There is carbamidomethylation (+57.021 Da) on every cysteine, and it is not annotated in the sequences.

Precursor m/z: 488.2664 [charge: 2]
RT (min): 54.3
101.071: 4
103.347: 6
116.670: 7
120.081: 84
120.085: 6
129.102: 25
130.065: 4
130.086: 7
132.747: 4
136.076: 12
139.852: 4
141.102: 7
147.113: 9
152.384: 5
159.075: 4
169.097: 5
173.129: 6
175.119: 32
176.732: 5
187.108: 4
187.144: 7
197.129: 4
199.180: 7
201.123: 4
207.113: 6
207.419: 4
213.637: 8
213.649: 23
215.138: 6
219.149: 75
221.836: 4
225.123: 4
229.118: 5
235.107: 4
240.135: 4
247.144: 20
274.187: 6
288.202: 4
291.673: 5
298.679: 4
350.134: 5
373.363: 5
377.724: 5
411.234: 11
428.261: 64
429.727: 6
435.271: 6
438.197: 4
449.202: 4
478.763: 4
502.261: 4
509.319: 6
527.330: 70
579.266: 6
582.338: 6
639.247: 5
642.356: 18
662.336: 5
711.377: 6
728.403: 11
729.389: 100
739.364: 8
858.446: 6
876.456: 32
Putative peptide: VFSN[Deamidated]VPGVR (0.99)
Mods: deamidation on N4
Calculated mass: 974.5185 Da
Precursor mass error: -0.3 ppm
Intensity explained: 66%
Bonds covered: 7 of 8
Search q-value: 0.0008
Taxon: Stylophora pistillata
Neutral mass: 974.518 Da
Residues the ladder does not order: P6-G7
Annotated peaks:
F immonium	120.081
y1	175.119
internal-VP	197.129
internal-FS-CO	207.113
a2	219.149
internal-FS	235.107
b2	247.144
y2	274.187
internal-FSN[Deamidated]	350.134
y4-NH3	411.234
y4	428.261
y8-H2O(2+)	429.727
b4	449.202
y5	527.330
y6	642.356
y7-H2O	711.377
y7	729.389
y8-H2O	858.446
y8	876.456

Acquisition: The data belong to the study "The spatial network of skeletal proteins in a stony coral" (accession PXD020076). Biological source: Stylophora pistillata. Sample details: material: skeleton (cleaned skeletal powder); treatment: BS3 cross-linking; extract: EDTA-soluble skeletal organic matrix. Peptides were produced with trypsin as the protease. Spectrometer: Q Exactive HF.